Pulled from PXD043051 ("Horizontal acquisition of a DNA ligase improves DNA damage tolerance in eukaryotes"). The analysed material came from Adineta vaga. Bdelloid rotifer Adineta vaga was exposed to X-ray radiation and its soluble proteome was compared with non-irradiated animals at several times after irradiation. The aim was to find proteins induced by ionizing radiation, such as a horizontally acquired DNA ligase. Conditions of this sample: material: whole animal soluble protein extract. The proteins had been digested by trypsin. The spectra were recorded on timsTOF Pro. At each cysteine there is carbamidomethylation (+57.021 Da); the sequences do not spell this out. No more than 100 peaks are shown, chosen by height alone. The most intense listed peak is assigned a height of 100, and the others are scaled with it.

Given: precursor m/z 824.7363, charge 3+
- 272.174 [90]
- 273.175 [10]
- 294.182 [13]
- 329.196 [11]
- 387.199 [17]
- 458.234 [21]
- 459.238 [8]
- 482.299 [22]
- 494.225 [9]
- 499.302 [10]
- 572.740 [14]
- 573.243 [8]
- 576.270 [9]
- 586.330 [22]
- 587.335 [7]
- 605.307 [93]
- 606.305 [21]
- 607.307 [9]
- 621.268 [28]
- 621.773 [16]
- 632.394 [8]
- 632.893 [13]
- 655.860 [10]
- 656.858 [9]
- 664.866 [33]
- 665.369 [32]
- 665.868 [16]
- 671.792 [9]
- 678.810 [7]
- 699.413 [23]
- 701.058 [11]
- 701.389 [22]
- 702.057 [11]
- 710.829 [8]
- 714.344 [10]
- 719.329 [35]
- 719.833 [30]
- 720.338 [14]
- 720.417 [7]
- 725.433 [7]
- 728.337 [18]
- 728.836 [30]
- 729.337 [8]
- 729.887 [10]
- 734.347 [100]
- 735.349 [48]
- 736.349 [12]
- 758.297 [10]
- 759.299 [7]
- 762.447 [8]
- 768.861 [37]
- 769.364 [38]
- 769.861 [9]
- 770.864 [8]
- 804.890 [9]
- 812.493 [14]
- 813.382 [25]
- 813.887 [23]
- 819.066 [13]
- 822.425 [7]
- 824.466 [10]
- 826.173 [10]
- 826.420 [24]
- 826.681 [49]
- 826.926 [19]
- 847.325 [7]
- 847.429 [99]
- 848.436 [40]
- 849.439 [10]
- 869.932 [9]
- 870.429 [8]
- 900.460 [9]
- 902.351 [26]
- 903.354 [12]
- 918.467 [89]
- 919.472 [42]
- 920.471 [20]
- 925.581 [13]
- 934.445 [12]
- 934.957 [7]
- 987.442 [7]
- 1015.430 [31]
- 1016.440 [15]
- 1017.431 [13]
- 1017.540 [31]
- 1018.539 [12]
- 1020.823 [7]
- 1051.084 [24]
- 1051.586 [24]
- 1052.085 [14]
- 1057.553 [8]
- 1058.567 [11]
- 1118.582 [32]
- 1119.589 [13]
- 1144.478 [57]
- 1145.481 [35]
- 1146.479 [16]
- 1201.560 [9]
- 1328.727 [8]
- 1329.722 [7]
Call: unassigned
Neutral mass: 2471.187 Da